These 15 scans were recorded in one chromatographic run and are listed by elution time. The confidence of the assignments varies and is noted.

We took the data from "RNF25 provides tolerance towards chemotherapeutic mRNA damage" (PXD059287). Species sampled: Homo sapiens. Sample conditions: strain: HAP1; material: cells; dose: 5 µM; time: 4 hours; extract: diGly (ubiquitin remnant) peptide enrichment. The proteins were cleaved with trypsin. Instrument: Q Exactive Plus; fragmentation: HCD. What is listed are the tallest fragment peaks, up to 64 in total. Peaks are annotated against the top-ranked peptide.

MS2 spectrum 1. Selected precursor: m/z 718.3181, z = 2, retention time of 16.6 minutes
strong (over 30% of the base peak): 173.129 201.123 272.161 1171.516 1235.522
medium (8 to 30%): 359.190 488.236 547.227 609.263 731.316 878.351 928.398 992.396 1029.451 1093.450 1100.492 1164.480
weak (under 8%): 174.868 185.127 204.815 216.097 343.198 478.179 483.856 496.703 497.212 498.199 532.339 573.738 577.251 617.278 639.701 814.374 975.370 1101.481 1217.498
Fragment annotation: 185.127: y1 +R(+10); 359.190: y3 +SS; 488.236: y4 +E; 617.278: y5 +E; 731.316: y6 +N; 878.351: y7 +M(ox); 992.396: y8 +N; 496.703: y8 2+; 1093.450: y9 +T; 547.227: y9 2+; 1235.522: y11 +AA; 201.123: b2 +TV; 272.161: b3 +A; 343.198: b4 +A; 1164.480: b11; 928.398: y8-CH4SO; 975.370: y8-NH3; 1029.451: y9-CH4SO; 1100.492: y10-CH4SO; 573.738: y10-H2O 2+; 1171.516: y11-CH4SO; 1217.498: y11-H2O; 609.263: y11-H2O 2+; 173.129: a2; 216.097: int TN
Putative peptide: TVAATNM(ox)NEESSR(+10) (0.99)
Molecular formula: C48[13C]6H92N14[15N]4O25S
Observed mass: 1434.622 Da

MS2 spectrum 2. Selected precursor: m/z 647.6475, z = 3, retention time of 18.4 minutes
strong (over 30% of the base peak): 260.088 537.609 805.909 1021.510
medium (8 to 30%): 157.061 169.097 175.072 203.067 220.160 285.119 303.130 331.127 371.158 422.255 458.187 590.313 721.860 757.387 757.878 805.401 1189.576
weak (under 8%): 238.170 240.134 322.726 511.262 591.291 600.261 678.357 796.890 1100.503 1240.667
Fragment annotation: 238.170: y2 +SK(+4); 422.255: y4 +PS; 1021.510: y11; 511.262: y11 2+; 1240.667: y13 +SK(+4); 678.357: y14 2+ +D; 721.860: y15 2+ +S; 757.387: y16 2+ +A; 805.909: y17 2+ +P; 203.067: b2 +SD; 260.088: b3 +G; 331.127: b4 +A; 220.160: y2-H2O; 175.072: a2; 303.130: a4; 169.097: int AP; 240.134: int APA; 371.158: int PASD; 458.187: int PASDS; 590.313: int PASDSK(+4)
Putative peptide: SDGAPASDSK(+4)PGSSEAAPSSK(+4) (0.99)
Molecular formula: C77H117[2H]8N23O35
Organism: Homo sapiens
Observed mass: 1939.921 Da

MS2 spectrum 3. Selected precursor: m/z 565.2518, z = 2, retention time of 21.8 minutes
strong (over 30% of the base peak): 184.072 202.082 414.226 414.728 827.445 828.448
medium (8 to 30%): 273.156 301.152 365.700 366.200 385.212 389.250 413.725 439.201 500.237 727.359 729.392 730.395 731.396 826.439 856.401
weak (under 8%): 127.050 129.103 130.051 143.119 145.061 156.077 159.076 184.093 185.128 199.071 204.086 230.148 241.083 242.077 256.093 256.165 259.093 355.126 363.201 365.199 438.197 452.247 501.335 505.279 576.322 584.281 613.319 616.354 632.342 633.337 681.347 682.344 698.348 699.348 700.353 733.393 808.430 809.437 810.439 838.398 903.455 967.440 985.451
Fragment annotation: 185.128: y1 +R(+10); 256.165: y2 +A; 385.212: y3 +E; 500.237: y4 +D; 613.319: y5 +L; 727.359: y6 +N; 856.401: y7 +E; 985.451: y8 +E; 145.061: b2 +GS; 838.398: y7-H2O; 967.440: y8-H2O; 127.050: b2-H2O; 256.093: b3-H2O
Putative peptide: GSEENLDEAR(+10) (0.90)
Molecular formula: C37[13C]6H70N10[15N]4O21
Organism: Homo sapiens
Observed mass: 1128.489 Da

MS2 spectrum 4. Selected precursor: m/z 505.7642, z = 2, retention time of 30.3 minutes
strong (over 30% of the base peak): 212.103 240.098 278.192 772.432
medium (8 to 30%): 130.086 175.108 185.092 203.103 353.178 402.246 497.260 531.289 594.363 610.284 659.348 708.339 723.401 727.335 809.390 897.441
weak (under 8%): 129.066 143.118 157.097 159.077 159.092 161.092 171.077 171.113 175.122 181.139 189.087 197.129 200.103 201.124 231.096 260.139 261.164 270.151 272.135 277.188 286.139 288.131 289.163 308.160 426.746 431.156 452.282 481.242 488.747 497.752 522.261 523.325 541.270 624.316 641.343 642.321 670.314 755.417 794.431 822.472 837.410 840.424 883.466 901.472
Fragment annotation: 541.270: y5; 670.314: y6 +E; 727.335: y7 +G; 840.424: y8 +L; 897.441: y9 +G; 171.113: b2 +LG; 143.118: a2
Putative peptide: LGLGEGAEEK(+8) (0.75)
Observed mass: 1009.514 Da

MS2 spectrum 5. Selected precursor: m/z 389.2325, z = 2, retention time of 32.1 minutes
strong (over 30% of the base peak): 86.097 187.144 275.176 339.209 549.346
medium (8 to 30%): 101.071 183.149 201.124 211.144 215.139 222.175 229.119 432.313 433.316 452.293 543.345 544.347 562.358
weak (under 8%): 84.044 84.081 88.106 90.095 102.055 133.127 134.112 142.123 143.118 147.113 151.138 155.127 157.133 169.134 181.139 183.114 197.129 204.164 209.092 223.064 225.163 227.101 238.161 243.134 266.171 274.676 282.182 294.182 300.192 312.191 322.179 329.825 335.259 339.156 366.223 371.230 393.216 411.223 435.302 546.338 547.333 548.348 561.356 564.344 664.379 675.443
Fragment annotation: 181.139: y1 +R(+6); 238.161: y2 +G; 339.209: y3 +T; 452.293: y4 +I; 549.346: y5 +P; 275.176: y5 2+; 664.379: y6 +D; 229.119: b2 +LD; 322.179: y3-NH3; 266.171: y5-H2O 2+; 201.124: a2; 294.182: int PIT-H2O; 312.191: int PIT; 86.097: imm(L/I)
Putative peptide: LDPITGR(+6) (0.99)
Molecular formula: C27[13C]6H58N10O11
Organism: Homo sapiens
Observed mass: 776.450 Da

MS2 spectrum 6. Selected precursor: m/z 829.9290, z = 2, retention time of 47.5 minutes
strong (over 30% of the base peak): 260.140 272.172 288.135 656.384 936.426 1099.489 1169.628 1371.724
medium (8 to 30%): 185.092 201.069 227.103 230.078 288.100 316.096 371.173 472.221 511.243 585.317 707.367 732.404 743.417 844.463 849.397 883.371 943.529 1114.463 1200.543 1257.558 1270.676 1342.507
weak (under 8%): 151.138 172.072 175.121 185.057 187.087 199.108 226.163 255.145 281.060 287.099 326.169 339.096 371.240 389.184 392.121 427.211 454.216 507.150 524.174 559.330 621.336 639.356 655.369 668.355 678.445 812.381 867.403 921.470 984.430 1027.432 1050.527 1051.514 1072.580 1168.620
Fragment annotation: 559.330: y5; 656.384: y6 +P; 743.417: y7 +S; 844.463: y8 +T; 943.529: y9 +V; 1072.580: y10 +E; 1169.628: y11 +P; 585.317: y11 2+; 1270.676: y12 +T; 1371.724: y13 +T; 288.135: b2 +TW; 389.184: b3 +T; 639.356: y6-NH3; 371.173: b3-H2O; 472.221: b4-H2O; 260.140: a2; 185.092: int SP; 199.108: int TP; 227.103: int PE; 326.169: int PEV
Putative peptide: TWTTPEVTSPPPSPR(+6) (0.99)
Molecular formula: C68[13C]6H113N19O24
Organism: Homo sapiens
Observed mass: 1657.843 Da

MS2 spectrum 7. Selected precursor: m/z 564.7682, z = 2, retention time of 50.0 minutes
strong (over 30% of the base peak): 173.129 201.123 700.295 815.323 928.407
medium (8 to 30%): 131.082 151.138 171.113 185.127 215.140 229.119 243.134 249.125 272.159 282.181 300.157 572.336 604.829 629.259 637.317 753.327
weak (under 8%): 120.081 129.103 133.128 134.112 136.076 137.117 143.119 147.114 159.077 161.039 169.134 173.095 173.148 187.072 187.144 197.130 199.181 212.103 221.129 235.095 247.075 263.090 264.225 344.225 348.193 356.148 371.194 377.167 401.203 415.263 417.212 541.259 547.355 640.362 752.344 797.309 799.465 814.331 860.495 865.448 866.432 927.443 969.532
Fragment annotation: 185.127: y1 +R[+10.0083]; 272.159: y2 +S; 401.203: y3 +E; 629.259: y4 +C[+125.0477]; 700.295: y5 +A; 815.323: y6 +D; 928.407: y7 +L; 201.123: b2 +SL; 797.309: y6-H2O; 173.129: a2; 159.077: int DA-CO; 187.072: int DA; 229.119: int LD; 300.157: int LDA
Putative peptide: SLLDAC[+125.0477]ESR[+10.0083] (0.90)
Organism: Homo sapiens
Observed mass: 1127.522 Da

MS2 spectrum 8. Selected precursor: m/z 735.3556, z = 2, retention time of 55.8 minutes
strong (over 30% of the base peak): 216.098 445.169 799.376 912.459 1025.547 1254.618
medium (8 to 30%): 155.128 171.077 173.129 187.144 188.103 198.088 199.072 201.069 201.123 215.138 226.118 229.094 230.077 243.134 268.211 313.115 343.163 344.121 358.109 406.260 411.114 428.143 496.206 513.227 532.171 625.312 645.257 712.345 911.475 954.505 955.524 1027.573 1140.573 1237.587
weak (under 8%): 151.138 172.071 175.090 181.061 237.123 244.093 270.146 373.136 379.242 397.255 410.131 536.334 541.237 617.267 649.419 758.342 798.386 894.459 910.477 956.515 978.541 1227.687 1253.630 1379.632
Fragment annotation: 155.128: y1 +K[+8.0142]; 268.211: y2 +I; 397.255: y3 +E; 625.312: y4 +C[+125.0477]; 712.345: y5 +S; 799.376: y6 +S; 912.459: y7 +L; 1025.547: y8 +I; 1140.573: y9 +D; 1254.618: y10 +N; 216.098: b2 +TN; 445.169: b4 +ND; 379.242: y3-H2O; 894.459: y7-H2O; 1237.587: y10-NH3; 198.088: b2-H2O; 199.072: b2-NH3; 313.115: b3-NH3; 428.143: b4-NH3; 188.103: a2; 173.129: int LS-CO; 201.123: int LS; 215.138: int EI-CO; 229.094: int NN; 230.077: int ND; 243.134: int EI; 343.163: int NDI; 344.121: int NND; 358.109: int C[+125.0477]E; 532.171: int SSC[+125.0477]E
Putative peptide: TNNDILSSC[+125.0477]EIK[+8.0142] (0.90)
Organism: Homo sapiens
Observed mass: 1468.697 Da

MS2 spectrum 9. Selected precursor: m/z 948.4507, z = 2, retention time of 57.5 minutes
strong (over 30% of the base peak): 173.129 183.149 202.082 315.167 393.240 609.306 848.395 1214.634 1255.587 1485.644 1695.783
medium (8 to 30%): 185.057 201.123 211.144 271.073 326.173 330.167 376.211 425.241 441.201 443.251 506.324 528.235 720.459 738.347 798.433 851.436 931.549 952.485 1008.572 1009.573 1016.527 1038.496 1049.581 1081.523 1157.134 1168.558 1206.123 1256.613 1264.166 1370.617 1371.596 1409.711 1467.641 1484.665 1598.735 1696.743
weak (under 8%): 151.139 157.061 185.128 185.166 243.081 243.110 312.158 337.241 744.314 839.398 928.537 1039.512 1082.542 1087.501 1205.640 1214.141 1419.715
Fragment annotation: 185.128: y1 +R[+10.0083]; 609.306: y4 +PVC[+125.0477]; 738.347: y5 +E; 851.436: y6 +L; 952.485: y7 +T; 1081.523: y8 +E; 1168.558: y9 +S; 1255.587: y10 +S; 1370.617: y11 +D; 1485.644: y12 +D; 1598.735: y13 +I; 1695.783: y14 +P; 848.395: y14 2+; 201.123: b2 +TV; 1467.641: y12-H2O; 839.398: y14-H2O 2+; 173.129: a2; 326.173: int PID; 425.241: int VPID; 441.201: int PIDD; 528.235: int PIDDS
Putative peptide: TVPIDDSSETLEPVC[+125.0477]R[+10.0083] (0.90)
Organism: Homo sapiens
Observed mass: 1894.887 Da

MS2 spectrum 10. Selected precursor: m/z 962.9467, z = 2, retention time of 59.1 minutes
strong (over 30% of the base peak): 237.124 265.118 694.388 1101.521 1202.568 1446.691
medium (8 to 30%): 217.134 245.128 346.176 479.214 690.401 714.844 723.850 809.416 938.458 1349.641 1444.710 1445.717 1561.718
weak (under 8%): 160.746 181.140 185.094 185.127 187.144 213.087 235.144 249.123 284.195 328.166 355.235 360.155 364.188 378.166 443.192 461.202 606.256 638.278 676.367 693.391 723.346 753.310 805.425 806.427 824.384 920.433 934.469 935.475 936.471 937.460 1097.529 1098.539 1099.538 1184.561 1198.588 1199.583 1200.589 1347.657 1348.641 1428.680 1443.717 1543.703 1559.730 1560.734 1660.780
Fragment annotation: 185.127: y1 +R(+10); 284.195: y2 +V; 355.235: y3 +A; 694.388: y6 +PNQ; 809.416: y7 +D; 938.458: y8 +E; 1101.521: y9 +Y; 1202.568: y10 +T; 1349.641: y11 +F; 1446.691: y12 +P; 723.850: y12 2+; 1561.718: y13 +D; 1660.780: y14 +V; 265.118: b2 +TY; 364.188: b3 +V; 479.214: b4 +D; 824.384: b7 +PFT; 1184.561: y10-H2O; 1428.680: y12-H2O; 714.844: y12-H2O 2+; 1543.703: y13-H2O; 346.176: b3-H2O; 461.202: b4-H2O; 237.124: a2; 185.094: int DP-CO; 213.087: int DP; 217.134: int PF-CO; 245.128: int PF; 249.123: int FT; 360.155: int DPF; 378.166: int YVD; 753.310: int PFTYED
Putative peptide: TYVDPFTYEDPNQAVR(+10) (0.99)
Molecular formula: C80[13C]6H123N17[15N]4O29
Organism: Homo sapiens
Observed mass: 1923.879 Da

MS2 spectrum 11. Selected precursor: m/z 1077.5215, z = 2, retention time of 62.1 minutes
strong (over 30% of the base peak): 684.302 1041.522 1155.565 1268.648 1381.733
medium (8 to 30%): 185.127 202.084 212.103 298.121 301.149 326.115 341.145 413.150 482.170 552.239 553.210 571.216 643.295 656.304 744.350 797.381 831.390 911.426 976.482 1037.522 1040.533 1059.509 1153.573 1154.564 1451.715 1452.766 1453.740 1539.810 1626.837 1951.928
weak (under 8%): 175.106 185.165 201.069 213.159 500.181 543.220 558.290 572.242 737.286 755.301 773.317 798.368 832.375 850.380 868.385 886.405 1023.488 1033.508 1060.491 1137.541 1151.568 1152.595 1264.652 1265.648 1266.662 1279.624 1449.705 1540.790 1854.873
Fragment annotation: 185.127: y1 +R[+10.0083]; 643.295: y6; 744.350: y7 +T; 831.390: y8 +S; 1041.522: y10 +PL; 1155.565: y11 +N; 1268.648: y12 +I; 1381.733: y13 +I; 1452.766: y14 +A; 1539.810: y15 +S; 1626.837: y16 +S; 1854.873: y17 +C[+125.0477]; 1951.928: y18 +P; 976.482: y18 2+; 773.317: b7; 886.405: b8 +I; 1137.541: y11-H2O; 755.301: b7-H2O; 868.385: b8-H2O; 175.106: a2; 202.084: int NS; 212.103: int NP; 298.121: int PC[+125.0477]-CO; 326.115: int PC[+125.0477]; 413.150: int PC[+125.0477]S; 500.181: int PC[+125.0477]SS; 571.216: int PC[+125.0477]SSA; 684.302: int PC[+125.0477]SSAI
Putative peptide: TTPC[+125.0477]SSAIINPLSTAGNSER[+10.0083] (0.90)
Organism: Homo sapiens
Observed mass: 2153.028 Da

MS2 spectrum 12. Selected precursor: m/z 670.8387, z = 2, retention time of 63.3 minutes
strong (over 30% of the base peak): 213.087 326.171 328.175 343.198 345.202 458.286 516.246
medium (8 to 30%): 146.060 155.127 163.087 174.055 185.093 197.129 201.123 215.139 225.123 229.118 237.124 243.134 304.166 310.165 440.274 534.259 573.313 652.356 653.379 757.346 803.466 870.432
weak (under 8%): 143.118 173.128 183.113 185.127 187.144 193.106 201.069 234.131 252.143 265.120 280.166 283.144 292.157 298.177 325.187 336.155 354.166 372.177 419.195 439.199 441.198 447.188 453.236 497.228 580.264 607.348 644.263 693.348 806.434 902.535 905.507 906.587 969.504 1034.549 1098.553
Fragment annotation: 155.127: y1 +K[+8.0142]; 497.228: y3 +C[+125.0477]N; 644.263: y4 +M[+15.9949]; 757.346: y5 +L; 870.432: y6 +L; 969.504: y7 +V; 1098.553: y8 +E; 243.134: b2 +EL; 372.177: b3 +E; 252.143: y2-NH3; 580.264: y4-CH4SO; 693.348: y5-CH4SO; 806.434: y6-CH4SO; 905.507: y7-CH4SO; 1034.549: y8-CH4SO; 225.123: b2-H2O; 354.166: b3-H2O; 453.236: b4-H2O; 215.139: a2
Putative peptide: ELEVLLM[+15.9949]C[+125.0477]NK[+8.0142] (0.90)
Organism: Homo sapiens
Observed mass: 1339.663 Da

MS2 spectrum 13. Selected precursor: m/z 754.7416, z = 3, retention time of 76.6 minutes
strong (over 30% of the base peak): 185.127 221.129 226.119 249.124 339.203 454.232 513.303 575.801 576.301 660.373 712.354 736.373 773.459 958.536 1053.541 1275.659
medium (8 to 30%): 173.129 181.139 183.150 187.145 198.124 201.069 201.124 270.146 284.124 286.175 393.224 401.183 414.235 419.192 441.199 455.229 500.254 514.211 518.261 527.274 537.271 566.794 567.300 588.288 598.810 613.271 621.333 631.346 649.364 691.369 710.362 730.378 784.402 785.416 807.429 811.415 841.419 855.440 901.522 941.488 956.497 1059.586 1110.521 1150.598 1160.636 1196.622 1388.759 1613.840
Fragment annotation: 185.127: y1 +R(+10); 286.175: y2 +T; 414.235: y3 +Q; 513.303: y4 +V; 660.373: y5 +F; 773.459: y6 +L; 901.522: y7 +Q; 958.536: y8 +G; 1059.586: y9 +T; 1160.636: y10 +T; 1275.659: y11 +D; 1388.759: y12 +I; 1613.840: y14 +PQ; 807.429: y14 2+; 249.124: b2 +TF; 649.364: b6; 419.192: b4-H2O; 518.261: b5-H2O; 631.346: b6-H2O; 221.129: a2; 339.203: int LPQ; 454.232: int PQID
Putative peptide: TFSTVLPQIDTTGQLFVQTR(+10) (0.99)
Molecular formula: C95[13C]6H162N22[15N]4O32
Organism: Homo sapiens
Observed mass: 2261.203 Da

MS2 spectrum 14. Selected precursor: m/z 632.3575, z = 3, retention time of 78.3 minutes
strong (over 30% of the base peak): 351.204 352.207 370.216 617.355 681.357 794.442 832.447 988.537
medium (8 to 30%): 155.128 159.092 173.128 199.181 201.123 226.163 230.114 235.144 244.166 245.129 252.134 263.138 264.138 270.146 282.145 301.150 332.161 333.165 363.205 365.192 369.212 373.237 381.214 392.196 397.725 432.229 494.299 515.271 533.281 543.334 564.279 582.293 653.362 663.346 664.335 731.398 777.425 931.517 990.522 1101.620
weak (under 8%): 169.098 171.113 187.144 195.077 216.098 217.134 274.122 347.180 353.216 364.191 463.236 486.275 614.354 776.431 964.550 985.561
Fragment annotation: 155.128: y1 +K(+8); 226.163: y2 +A; 373.237: y3 +F; 617.355: y5 +PF; 731.398: y6 +N; 832.447: y7 +T; 931.517: y8 +V; 988.537: y9 +G; 1101.620: y10 +L; 230.114: b2 +TQ; 301.150: b3 +A; 582.293: b6 +PPS; 681.357: b7 +V; 794.442: b8 +I; 964.550: b10 +LG; 564.279: b6-H2O; 663.346: b7-H2O; 664.335: b7-NH3; 776.431: b8-H2O; 653.362: a7; 169.098: int AP; 171.113: int LG; 173.128: int VT-CO; 201.123: int VT; 216.098: int TN; 217.134: int PF-CO; 245.129: int PF; 282.145: int PPS; 381.214: int PPSV; 392.196: int PFF; 463.236: int PFFA; 494.299: int PPSVI
Putative peptide: TQAPPSVILGVTNPFFAK(+8) (0.99)
Molecular formula: C83[13C]6H139N19[15N]2O24
Organism: Homo sapiens
Observed mass: 1894.051 Da

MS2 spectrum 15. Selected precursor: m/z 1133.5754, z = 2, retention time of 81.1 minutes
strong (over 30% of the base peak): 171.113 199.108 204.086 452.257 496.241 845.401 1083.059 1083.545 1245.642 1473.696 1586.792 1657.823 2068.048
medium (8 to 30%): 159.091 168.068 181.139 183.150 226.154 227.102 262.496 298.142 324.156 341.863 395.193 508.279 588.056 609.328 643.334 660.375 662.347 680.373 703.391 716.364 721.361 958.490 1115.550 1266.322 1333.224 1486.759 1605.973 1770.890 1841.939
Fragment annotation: 181.139: y1 +R[+6.0201]; 452.257: y4 +PSS; 716.364: y6 +YT; 845.401: y7 +E; 958.490: y8 +L; 1245.642: y11 +SSL; 1473.696: y12 +C[+125.0477]; 1586.792: y13 +L; 1657.823: y14 +A; 1770.890: y15 +I; 1841.939: y16 +A; 2068.048: y18 +PE; 1083.059: y19 2+ +P; 199.108: b2 +TP; 496.241: b5 +PEA; 609.328: b6 +I; 680.373: b7 +A; 662.347: b7-H2O; 171.113: a2; 227.102: int PE; 298.142: int PEA; 324.156: int PPE; 395.193: int PPEA; 508.279: int PPEAI
Putative peptide: TPPEAIALC[+125.0477]SSLLEYTPSSR[+6.0201] (0.90)
Organism: Homo sapiens
Observed mass: 2265.136 Da